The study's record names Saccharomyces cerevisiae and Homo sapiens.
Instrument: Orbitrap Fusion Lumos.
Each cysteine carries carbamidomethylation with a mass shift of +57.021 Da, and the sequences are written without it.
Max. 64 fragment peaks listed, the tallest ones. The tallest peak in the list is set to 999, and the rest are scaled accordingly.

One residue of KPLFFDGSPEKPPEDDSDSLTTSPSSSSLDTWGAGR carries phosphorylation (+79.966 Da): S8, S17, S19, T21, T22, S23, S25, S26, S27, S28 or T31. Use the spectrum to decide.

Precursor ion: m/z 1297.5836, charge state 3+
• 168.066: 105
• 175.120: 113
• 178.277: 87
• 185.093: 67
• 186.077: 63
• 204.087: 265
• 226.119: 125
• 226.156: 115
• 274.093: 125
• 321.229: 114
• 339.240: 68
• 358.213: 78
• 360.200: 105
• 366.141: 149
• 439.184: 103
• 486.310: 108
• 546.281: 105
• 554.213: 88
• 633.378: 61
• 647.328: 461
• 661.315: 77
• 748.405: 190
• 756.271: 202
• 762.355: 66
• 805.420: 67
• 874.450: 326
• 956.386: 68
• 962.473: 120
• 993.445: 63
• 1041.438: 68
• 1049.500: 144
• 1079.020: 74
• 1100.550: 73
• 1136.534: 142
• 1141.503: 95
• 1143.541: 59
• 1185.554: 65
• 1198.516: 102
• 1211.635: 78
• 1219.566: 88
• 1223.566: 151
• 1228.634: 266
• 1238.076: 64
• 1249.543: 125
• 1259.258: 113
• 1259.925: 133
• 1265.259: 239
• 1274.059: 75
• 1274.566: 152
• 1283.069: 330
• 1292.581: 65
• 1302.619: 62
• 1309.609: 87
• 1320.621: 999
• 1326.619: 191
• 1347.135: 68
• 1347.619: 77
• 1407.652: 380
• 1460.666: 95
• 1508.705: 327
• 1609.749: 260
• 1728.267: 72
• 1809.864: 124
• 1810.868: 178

ion(s): b10 at 1198.516, y25++ at 1283.069 and b11 at 1326.619 | fits: S8 | does not fit: S17. b10 at 1198.516, y25++ at 1283.069 and b11 at 1326.619 can be matched with the modification on S8, but not with it on S19. The assignment to S8 agrees with y25++ at 1283.069, b11 at 1326.619 and y16 at 1609.749, while the assignment to T21 does not. The position is S8, as in KPLFFDGS[Phospho]PEKPPEDDSDSLTTSPSSSSLDTWGAGR.

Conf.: almost certain, 99%
Fragment matches: 175.120 = y1 +R, 360.200 = y4 +GAG, 546.281 = y5 +W, 647.328 = y6 +T, 762.355 = y7 +D, 962.473 = y9 +SL, 1049.500 = y10 +S, 1136.534 = y11 +S, 1223.566 = y12 +S, 1320.621 = y13 +P, 1407.652 = y14 +S, 1508.705 = y15 +T, 1609.749 = y16 +T, 1809.864 = y18 +SL, 1283.069 = y25++, 226.156 = b2 +KP, 339.240 = b3 +L, 486.310 = b4 +F, 633.378 = b5 +F, 748.405 = b6 +D, 805.420 = b7 +G, 1198.516 = b10 +S[Phospho]PE, 1326.619 = b11 +K, 1041.438 = b18++, 1141.503 = b20++ +SL, 1302.619 = y13-H2O, 1274.059 = y25-H2O++, 1274.566 = y25-NH3++, 321.229 = b3-H2O, 874.450 = b8-H3PO4, 1100.550 = b10-H3PO4, 1228.634 = b11-H3PO4, 185.093 = int. SP, 358.213 = int. PLF, 439.184 = int. PPED, 554.213 = int. PPEDD, 1810.868 = y18 M+1